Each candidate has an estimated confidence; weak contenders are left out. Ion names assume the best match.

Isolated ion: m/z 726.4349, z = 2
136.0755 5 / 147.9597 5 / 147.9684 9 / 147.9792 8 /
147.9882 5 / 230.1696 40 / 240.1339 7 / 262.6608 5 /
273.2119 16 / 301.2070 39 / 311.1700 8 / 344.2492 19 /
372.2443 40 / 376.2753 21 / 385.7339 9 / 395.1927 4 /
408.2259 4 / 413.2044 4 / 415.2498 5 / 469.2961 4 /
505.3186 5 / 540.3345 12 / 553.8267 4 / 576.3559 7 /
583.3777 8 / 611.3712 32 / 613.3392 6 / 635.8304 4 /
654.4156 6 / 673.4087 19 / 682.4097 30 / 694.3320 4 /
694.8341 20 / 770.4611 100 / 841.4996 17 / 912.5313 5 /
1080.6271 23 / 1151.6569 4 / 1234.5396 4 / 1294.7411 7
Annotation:
376.2753  y1
505.3186  y2
576.3559  y3
673.4087  y4
770.4611  y5
385.7339  y5++
841.4996  y6
912.5313  y7
1080.6271  y9
1151.6569  y10
301.2070  b1
372.2443  b2
469.2961  b3
540.3345  b4
611.3712  b5
682.4097  b6
273.2119  a1
344.2492  a2
583.3777  a5
654.4156  a6
240.1339  internal APA
311.1700  internal APAA
395.1927  internal PPAE
408.2259  internal PAAAP
230.1696  cleaved tag
Rank 1: (tmt)-AAPAAAPPAEK(tmt)
Assignment confidence: high
Other possibilities: -
Error: +0.2 ppm | Explained intensity: 84% | Cleavages seen: 10 of 10 | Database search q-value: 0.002 | Neutral mass: 1450.855 Da | Cleavage: one end was not made by the enzyme | Residues the ladder does not order: none

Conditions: The sample analysed here came from Canis lupus familiaris. Recorded for this sample: strain: MDCK-II. For digestion, trypsin was used. Spectrometer: Orbitrap Fusion Lumos.